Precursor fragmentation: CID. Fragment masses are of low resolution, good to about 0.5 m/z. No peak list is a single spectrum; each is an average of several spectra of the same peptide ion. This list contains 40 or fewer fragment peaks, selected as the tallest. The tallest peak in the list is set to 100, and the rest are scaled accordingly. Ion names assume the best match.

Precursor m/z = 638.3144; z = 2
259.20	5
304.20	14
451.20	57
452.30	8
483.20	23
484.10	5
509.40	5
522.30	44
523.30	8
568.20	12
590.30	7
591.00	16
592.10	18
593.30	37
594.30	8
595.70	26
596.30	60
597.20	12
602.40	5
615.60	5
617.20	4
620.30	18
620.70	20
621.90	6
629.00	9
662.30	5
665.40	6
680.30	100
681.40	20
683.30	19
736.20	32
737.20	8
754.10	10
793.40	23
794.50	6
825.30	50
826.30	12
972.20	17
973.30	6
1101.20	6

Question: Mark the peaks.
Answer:
680.30	y6
596.30	b5
451.20	y3
825.30	b8
522.30	y4
593.30	y5
483.20	b4
793.40	y7
681.40	y6 isotope
683.30	b6
304.20	y2
597.20	b5 isotope
826.30	b8 isotope
452.30	y3 isotope
594.30	y5 isotope
523.30	y4 isotope
794.50	y7 isotope
665.40	b6-H2O
662.30	y6-H2O
484.10	b4 isotope

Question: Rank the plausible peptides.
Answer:
1) Q[Gln->pyro-Glu]IEEISAAFER (99%)

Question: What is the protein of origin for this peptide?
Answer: Fructose-bisphosphate aldolase class 1 (fbaB, P0A991), residues 178 to 188.

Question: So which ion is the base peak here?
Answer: The identity of the m/z 680.30 peak is y6: the last 6 residues (SAAFER), charge 1+.